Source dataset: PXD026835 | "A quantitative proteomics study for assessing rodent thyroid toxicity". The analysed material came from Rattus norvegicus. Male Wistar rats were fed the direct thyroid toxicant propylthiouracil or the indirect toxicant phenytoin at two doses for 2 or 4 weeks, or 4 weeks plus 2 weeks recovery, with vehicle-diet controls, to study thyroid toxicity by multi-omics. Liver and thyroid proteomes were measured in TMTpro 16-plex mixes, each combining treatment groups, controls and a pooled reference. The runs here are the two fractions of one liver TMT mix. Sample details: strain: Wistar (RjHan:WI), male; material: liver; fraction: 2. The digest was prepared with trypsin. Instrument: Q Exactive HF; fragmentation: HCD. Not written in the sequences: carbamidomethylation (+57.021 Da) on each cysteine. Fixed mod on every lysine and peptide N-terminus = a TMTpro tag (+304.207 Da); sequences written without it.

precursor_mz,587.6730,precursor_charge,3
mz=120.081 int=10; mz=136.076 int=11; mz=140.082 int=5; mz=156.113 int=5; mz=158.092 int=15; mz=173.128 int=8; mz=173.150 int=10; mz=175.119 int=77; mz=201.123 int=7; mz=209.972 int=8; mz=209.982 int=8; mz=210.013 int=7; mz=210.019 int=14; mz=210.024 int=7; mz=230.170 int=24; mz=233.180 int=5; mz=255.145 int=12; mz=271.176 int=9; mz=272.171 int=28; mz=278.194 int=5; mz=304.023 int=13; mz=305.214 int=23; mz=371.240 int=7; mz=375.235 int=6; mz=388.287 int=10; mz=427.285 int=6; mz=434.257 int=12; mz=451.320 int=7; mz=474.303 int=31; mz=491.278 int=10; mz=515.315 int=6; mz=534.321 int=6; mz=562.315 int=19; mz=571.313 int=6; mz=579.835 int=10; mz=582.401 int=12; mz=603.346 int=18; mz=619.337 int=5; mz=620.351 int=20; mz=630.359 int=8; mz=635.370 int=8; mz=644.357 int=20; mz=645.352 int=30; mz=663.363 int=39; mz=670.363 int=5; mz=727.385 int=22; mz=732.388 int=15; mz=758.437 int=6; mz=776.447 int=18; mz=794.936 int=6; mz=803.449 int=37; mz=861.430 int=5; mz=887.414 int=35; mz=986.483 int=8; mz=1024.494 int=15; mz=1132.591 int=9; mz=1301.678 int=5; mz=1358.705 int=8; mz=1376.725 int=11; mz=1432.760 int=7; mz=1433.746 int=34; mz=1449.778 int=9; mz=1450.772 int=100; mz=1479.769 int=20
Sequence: KYEEEVSLR
How sure: 0.99
PTMs: only the fixed ones
Monoisotopic mass: 1759.9965 Da
Backbone bonds with an ion: 7 of 8
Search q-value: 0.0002
Measured neutral mass: 1759.997 Da
Residues whose order the peaks leave open: S7-L8
Peak identities:
- y1, 175.12
- y4, 474.30
- tag ion, 305.21
- b5++, 644.36
- y5, 603.35
- y1-NH3, 158.09
- y8, 1024.49
- y6, 732.39
- immonium Y, 136.08
- b4++, 579.84
- y2-NH3, 271.18
- y3, 375.24
- b3++, 515.32
- y7, 861.43